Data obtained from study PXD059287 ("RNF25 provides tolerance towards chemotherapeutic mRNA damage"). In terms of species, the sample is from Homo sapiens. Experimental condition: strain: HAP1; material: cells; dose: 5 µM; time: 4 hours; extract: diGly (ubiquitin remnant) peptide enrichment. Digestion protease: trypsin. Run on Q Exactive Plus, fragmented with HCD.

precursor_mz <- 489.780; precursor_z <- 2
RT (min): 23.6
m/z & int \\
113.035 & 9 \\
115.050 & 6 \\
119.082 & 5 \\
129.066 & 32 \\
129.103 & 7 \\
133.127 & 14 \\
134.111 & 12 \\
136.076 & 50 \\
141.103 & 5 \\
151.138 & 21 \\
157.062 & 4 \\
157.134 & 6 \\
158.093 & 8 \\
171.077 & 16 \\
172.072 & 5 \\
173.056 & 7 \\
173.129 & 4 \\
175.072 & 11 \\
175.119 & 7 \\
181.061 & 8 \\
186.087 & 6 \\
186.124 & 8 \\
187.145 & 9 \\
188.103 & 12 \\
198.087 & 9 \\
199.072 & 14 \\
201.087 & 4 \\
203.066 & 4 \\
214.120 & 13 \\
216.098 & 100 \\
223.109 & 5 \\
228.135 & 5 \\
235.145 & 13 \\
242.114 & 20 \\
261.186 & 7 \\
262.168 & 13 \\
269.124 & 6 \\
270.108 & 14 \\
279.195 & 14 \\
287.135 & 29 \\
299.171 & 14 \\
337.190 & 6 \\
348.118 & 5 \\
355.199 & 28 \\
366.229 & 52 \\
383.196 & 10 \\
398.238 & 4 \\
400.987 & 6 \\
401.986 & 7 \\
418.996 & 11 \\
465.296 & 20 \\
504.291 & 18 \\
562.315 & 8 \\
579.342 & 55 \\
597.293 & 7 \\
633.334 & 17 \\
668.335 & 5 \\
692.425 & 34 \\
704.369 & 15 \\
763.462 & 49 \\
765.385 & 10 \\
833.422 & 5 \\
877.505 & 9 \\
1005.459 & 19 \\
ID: TNALNVSQK(+4) [very strong]
Mods: a SILAC label on K9; Elemental formula: C40H67[2H]4N13O15; Matched intensity: 59%; Bonds covered: 8 of 8; From protein: BRISC and BRCA1-A complex member 1 (BABAM1, Q9NWV8); Species: Homo sapiens
Assignments:
151.138  y1
279.195  y2
366.229  y3
465.296  y4
579.342  y5
692.425  y6
763.462  y7
877.505  y8
216.098  b2
287.135  b3
133.127  y1-H2O
134.111  y1-NH3
261.186  y2-H2O
262.168  y2-NH3
562.315  y5-NH3
198.087  b2-H2O
199.072  b2-NH3
269.124  b3-H2O
270.108  b3-NH3
383.196  b4-NH3
188.103  a2
158.093  int. NA-CO
186.087  int. NA
186.124  int. NV-CO
214.120  int. NV
228.135  int. LN
299.171  int. NAL
398.238  int. ALNV